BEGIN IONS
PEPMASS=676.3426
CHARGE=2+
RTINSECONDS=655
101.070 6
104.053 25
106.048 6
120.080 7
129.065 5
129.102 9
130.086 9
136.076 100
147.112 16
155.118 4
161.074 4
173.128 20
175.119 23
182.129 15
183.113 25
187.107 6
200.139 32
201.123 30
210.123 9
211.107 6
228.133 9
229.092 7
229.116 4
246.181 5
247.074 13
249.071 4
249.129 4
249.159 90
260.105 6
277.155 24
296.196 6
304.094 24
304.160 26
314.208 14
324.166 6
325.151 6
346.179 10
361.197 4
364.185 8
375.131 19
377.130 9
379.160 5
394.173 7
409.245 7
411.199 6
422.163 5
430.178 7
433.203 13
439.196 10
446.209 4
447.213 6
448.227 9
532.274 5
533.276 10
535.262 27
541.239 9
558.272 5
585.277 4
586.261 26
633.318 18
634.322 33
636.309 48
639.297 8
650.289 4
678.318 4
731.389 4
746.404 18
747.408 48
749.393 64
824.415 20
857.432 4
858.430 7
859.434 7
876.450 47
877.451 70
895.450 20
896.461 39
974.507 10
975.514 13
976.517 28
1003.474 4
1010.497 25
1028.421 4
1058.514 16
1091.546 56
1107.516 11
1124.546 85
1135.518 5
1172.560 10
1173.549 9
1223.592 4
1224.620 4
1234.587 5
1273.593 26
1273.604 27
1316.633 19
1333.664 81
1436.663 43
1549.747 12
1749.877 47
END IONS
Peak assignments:
y1: 175.119
y2: 361.197
y3: 448.227
y4: 535.262
y5: 636.309
y6: 749.393
y7: 896.461
y8: 1010.497
y9: 1124.546
b2: 228.133
y6-H2O: 731.389
y9-NH3: 1107.516
b2-H2O: 210.123
b2-NH3: 211.107
b3-H2O: 324.166
b3-NH3: 325.151
b4-NH3: 439.196
b5-H2O: 585.277
b5-NH3: 586.261
a1: 101.070
a2: 200.139
immonium F: 120.080
Proposed peptides:
#1 QVNNFLTSSWR | 99%
PTMs: none
Calculated monoisotopic mass: 1350.6680 Da
Precursor mass error: +1.9 ppm
Matched intensity: 25%
Backbone bonds with an ion: 9 of 10
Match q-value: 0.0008

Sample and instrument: Digest: trypsin. Instrument: Orbitrap Fusion Lumos.